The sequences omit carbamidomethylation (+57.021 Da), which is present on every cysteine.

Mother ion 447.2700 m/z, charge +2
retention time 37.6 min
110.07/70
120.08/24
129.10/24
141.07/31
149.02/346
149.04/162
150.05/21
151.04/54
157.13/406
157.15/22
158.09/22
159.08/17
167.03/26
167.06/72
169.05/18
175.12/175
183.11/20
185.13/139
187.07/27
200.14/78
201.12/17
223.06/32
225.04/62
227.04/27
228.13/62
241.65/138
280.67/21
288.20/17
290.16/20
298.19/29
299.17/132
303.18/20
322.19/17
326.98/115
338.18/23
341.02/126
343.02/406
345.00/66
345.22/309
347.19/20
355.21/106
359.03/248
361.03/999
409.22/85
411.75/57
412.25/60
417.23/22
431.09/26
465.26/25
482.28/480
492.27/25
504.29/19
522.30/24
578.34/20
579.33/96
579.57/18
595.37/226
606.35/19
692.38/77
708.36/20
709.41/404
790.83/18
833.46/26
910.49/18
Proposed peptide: ALNLHGLR (confidence 0.99)
Chemical formula: C39H68N14O10
Error: +1.3 ppm
Share of listed intensity explained: 46%
Backbone bonds with an ion: 7 of 7
Organism: Homo sapiens
Neutral mass: 892.525 Da
Order not fixed by the main ion series: none
Fragment ions:
  482.28 y4
  157.13 a2
  709.41 y6
  345.22 y3
  595.37 y5
  175.12 y1
  185.13 b2
  241.65 y4(2+)
  299.17 b3
  355.21 y6(2+)
  200.14 int LN-CO
  692.38 y6-NH3
  110.07 imm. H
  228.13 int LN
  412.25 b4
  411.75 y7(2+)
  298.19 y5(2+)
  465.26 y4-NH3
  158.09 y1-NH3
  578.34 y5-NH3
  288.20 y2

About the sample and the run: The sample analysed here came from Homo sapiens. Dissociation method: HCD.